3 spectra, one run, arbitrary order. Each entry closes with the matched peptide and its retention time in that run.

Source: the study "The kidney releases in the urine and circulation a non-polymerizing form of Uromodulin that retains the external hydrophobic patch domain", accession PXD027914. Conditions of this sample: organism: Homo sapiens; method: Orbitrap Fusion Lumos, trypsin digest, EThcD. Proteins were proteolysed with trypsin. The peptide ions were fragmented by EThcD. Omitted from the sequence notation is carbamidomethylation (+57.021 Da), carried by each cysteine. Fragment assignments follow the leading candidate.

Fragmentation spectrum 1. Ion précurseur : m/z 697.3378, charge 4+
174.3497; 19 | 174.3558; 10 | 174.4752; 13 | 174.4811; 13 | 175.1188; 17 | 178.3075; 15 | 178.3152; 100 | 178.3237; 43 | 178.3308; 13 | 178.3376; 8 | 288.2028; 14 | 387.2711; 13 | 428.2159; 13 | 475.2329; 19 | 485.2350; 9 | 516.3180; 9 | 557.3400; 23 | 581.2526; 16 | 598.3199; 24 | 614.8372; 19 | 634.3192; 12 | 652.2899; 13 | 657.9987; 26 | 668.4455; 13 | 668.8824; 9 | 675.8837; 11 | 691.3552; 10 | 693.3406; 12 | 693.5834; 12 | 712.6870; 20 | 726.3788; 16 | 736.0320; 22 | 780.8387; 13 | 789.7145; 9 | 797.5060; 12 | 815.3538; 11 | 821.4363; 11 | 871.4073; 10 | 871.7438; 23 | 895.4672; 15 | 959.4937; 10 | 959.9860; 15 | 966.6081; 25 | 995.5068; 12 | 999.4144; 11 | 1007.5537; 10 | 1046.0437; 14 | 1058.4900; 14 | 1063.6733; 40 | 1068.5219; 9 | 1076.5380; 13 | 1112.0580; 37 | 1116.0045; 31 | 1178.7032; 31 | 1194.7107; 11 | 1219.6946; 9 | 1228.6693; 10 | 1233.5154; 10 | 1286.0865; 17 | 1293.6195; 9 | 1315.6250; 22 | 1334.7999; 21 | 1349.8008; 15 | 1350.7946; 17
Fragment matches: y1 = 175.1188, y4 = 581.2526, y5 = 652.2899, y6 = 815.3538, z8 = 999.4144, z10 = 1233.5154, z18++ = 1058.4900, z19++ = 1116.0045, z22++ = 1286.0865, b17+++ = 634.3192, b18+++ = 657.9987, b20+++ = 736.0320, b23+++ = 871.4073, c5 = 557.3400, c11 = 1228.6693, c11++ = 614.8372, c15++ = 821.4363, c17++ = 959.4937, c19++ = 1076.5380, c20++ = 1112.0580, b23+++ isotope = 871.7438
Candidates, best first:
1. AKKPDDWVITGTPQSFEAYACM[Oxidation]VR: confident
Likely interfering peptide: AQDLGIQPLAVIR (2+), giving y2 = 288.2028, y3 = 387.2711, b4 = 428.2159, b5 = 485.2350, b6 = 598.3199, y6 = 668.4455, b7 = 726.3788, y9 = 966.6081, b10 = 1007.5537
Elution time: 102.5 minutes

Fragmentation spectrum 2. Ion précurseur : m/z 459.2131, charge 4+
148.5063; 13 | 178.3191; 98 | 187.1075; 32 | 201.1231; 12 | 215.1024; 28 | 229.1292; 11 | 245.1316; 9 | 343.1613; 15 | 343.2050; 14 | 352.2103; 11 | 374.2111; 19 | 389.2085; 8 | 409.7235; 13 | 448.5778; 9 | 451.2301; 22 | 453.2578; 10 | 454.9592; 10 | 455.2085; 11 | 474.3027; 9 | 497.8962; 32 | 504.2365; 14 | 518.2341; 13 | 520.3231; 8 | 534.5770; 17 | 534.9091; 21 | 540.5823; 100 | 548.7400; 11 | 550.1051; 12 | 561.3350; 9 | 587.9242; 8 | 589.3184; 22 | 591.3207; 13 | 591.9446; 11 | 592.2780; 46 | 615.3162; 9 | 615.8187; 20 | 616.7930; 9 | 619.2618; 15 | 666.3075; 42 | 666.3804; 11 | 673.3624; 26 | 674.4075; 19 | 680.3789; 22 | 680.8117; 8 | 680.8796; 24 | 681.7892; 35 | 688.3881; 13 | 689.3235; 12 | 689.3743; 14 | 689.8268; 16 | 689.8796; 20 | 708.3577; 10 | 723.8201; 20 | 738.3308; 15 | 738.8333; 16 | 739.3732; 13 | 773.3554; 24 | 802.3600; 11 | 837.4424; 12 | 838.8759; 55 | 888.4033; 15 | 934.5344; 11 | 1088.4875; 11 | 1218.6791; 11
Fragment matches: y12+++ = 497.8962, y13+++ = 540.5823, z3 = 389.2085, z4 = 504.2365, z5 = 619.2618, z9++ = 548.7400, z11++ = 681.7892, z12++ = 738.3308, z13++ = 802.3600, b2 = 215.1024, b3 = 343.1613, c6 = 739.3732, c9 = 1088.4875, c11++ = 666.3075, c12++ = 723.8201, c13++ = 773.3554, c14++ = 838.8759, a2 = 187.1075, prec-NH3++++ = 454.9592, prec-NH3++++ isotope = 455.2085, z12++ isotope = 738.8333
Candidates, best first:
1. DVQIHEMSMKDDVMR: confident
Elution time: 56.7 minutes

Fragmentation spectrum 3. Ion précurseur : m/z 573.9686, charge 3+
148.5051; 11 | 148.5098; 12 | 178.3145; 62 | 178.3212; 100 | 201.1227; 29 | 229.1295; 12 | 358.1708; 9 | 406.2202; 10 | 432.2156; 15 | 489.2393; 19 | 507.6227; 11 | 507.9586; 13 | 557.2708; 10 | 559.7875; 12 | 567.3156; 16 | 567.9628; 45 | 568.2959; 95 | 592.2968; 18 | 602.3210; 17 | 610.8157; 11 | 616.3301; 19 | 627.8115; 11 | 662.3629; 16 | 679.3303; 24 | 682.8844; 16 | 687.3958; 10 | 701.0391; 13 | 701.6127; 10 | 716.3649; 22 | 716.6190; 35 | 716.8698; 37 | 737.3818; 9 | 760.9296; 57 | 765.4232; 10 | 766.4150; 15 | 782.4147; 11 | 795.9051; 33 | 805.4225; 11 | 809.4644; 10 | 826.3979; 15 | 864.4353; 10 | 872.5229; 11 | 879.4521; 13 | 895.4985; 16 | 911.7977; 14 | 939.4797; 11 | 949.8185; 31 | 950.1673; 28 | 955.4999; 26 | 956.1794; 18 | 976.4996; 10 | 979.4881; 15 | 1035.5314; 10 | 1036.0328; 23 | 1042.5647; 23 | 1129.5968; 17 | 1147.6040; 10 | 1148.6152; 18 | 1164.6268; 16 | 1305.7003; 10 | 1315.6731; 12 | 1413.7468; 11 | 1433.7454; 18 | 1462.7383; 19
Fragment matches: y7 = 955.4999, z3 = 406.2202, z4 = 592.2968, z5 = 679.3303, z6 = 826.3979, z7 = 939.4797, z9 = 1164.6268, c4 = 557.2708, c6 = 782.4147, c7 = 895.4985, c8 = 1042.5647, c9 = 1129.5968, c10 = 1315.6731, c11 = 1462.7383, c12++ = 795.9051, y8-NH3 = 1035.5314, z11+H = 1413.7468, prec-H2O+++ = 567.9628, prec-NH3+++ = 568.2959
Candidates, best first:
1. QYFTKPLFSWFQK: confident
Elution time: 115.4 minutes